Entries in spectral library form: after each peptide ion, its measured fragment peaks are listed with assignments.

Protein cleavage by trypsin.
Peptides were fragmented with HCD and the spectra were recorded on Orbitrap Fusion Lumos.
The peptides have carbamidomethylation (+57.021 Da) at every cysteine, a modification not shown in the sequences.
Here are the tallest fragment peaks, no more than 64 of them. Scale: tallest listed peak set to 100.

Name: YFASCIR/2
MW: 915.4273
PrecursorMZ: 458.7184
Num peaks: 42
119.048 2
120.080 22 Imm-F
129.101 2
133.042 2 Imm-C(cam)
136.075 63 Imm-Y
147.043 2
147.112 3
158.091 2 y1-NH3
175.118 9 y1
182.091 1
191.116 3 internal FA-CO
200.102 2
219.111 1 internal FA
238.121 2
246.125 2 internal CI-CO
248.068 2 internal SC
260.195 2
270.143 1
271.175 4 y2-NH3
274.120 1 internal CI
283.142 46 a2
288.201 3 y2
295.175 2
301.095 5 internal ASC-H2O
311.137 7 b2
313.185 2
319.105 3 internal ASC
341.180 2
431.205 4 y3-NH3
441.280 4
442.263 5
448.231 5 y3
515.291 2
518.236 3 y4-NH3
520.245 1
535.263 25 y4
588.289 4 y5-H2O
589.277 2 y5-NH3
606.299 100 y5
735.351 2 y6-H2O
736.341 2 y6-NH3
753.366 38 y6
Certainty: very high